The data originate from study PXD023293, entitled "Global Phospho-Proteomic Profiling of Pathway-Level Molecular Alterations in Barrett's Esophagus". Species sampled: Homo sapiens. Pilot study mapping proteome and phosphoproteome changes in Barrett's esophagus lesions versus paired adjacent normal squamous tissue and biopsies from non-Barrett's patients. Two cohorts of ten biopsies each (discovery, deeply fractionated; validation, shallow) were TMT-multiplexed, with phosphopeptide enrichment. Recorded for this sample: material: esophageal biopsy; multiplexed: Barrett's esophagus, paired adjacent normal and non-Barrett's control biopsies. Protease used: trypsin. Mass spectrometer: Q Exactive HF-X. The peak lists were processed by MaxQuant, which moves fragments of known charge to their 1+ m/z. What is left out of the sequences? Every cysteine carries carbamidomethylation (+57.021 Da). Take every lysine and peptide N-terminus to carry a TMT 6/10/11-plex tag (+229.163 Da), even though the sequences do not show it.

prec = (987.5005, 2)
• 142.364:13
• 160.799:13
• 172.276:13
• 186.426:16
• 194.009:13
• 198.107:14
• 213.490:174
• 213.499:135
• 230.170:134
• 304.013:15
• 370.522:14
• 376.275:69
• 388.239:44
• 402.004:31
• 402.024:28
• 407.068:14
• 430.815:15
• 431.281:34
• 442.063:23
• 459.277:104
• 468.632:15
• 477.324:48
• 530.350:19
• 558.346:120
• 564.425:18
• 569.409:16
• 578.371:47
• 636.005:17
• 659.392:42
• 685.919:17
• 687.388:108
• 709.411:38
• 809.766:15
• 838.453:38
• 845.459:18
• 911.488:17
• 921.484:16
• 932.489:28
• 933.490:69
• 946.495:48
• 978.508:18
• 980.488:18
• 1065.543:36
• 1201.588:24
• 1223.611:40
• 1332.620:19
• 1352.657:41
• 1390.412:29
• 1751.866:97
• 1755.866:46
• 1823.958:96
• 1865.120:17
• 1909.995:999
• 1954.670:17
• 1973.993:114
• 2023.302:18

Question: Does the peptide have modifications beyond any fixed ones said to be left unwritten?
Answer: Yes. Modification list: oxidation on M10.

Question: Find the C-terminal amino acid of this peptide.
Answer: Lysine [K].

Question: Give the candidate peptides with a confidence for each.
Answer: GTAVEGTSGM[Oxidation]EMTTK (very strong, 99%)

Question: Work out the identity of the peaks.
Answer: y1 at 376.28, y2 at 477.32, y3 at 578.37, y4 at 709.41, y5 at 838.45, b2 at 388.24, b3 at 459.28, b4 at 558.35, b5 at 687.39, b7 at 845.46, b8 at 932.49, y7-CH4SO at 978.51, y8-CH4SO at 1065.54, y10-CH4SO at 1223.61, y11-CH4SO at 1352.66, b11-CH4SO at 1201.59, a3 at 431.28, a4 at 530.35, a5 at 659.39, precursor at 1973.99, tag ion at 230.17

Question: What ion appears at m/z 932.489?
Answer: Peak at m/z 932.489, assigned b8: the first 8 residues (GTAVEGTS), charge 1+.

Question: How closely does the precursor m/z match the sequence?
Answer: We calculate m/z 987.4998, so the error is +0.7 ppm.

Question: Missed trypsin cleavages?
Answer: It has none.

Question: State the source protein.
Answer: Desmoglein-3 (DSG3, P32926), residues 710 to 724.